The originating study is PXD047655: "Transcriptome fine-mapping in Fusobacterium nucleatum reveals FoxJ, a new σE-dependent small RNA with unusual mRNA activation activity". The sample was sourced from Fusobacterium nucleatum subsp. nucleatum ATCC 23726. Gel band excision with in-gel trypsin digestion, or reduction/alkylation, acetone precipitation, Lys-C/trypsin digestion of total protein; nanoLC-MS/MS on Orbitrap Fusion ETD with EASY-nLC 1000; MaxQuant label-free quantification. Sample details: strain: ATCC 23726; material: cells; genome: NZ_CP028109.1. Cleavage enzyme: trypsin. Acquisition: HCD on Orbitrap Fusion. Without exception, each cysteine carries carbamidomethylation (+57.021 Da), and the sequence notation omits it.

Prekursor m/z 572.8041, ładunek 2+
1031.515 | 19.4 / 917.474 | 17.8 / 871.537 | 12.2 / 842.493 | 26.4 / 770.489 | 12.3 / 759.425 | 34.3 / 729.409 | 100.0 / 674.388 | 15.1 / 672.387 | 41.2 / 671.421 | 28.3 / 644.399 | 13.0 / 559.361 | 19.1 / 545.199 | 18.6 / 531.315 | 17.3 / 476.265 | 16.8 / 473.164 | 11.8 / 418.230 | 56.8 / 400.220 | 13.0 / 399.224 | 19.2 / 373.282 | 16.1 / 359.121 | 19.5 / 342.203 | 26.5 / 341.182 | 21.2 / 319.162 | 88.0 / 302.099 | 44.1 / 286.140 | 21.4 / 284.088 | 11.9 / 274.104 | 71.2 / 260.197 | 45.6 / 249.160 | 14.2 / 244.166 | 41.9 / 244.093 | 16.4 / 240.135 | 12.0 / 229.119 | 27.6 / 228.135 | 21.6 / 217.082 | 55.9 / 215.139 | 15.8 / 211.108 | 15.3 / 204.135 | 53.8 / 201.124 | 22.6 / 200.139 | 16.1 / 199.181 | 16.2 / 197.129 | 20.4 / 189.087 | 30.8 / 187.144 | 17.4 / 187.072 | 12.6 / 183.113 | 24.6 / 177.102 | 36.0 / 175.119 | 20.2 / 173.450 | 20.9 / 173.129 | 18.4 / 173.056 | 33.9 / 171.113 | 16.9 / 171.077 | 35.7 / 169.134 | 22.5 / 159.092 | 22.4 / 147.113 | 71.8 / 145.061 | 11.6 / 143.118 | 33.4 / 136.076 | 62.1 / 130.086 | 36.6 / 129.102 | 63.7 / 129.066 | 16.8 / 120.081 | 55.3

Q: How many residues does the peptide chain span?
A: It contains 9 residues.

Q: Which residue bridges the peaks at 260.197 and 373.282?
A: The residue matching the gap of 113.085 is leucine or isoleucine (L/I), residue mass 113.084.

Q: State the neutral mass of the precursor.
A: M = (m/z − 1.00728) × 2 = 1143.594 Da.

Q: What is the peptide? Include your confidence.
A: INNEDWIIK
Confidence: 99%

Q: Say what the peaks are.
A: y1 = 147.113, y2 = 260.197, y3 = 373.282, y4 = 559.361, y5 = 674.388, y7 = 917.474, y8 = 1031.515, b2 = 228.135, y1-H2O = 129.102, y1-NH3 = 130.086, b2-NH3 = 211.108, a2 = 200.139, immonium W = 159.092
Probably mixed in: TDGIDLIVDGK (2+, m/z 573.31): y2 = 204.135, b2 = 217.082, b3 = 274.104, y3 = 319.162, y4 = 418.230, y5 = 531.315, y6 = 644.399, y7 = 759.425